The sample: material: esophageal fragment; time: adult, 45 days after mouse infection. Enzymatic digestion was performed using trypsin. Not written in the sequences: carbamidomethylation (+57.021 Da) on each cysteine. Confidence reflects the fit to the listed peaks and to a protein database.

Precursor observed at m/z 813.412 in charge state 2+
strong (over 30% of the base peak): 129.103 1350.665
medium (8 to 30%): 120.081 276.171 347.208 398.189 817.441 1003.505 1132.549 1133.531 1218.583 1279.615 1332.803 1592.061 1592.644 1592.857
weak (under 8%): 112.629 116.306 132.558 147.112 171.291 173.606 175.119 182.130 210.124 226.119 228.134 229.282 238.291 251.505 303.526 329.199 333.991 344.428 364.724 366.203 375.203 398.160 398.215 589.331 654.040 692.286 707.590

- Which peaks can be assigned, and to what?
  147.11 y1 +K, 589.33 y5, 817.44 y7 +LD, 1003.51 y9 +GE, 1132.55 y10 +E, 1279.62 y11 +F, 276.17 b2 +FK, 347.21 b3 +A, 1350.67 b12, 129.10 y1-H2O, 329.20 b3-H2O, 120.08 imm F

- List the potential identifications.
  FKAFEGELDANKEK - 99%

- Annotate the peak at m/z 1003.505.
  The ion y9 accounts for m/z 1003.505: the last 9 residues (GELDANKEK), charge 1+.

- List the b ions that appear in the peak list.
  b2, b3 and b12.

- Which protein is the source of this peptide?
  Spectrin beta chain (A0A3Q0KNV9), residues 1321 to 1334.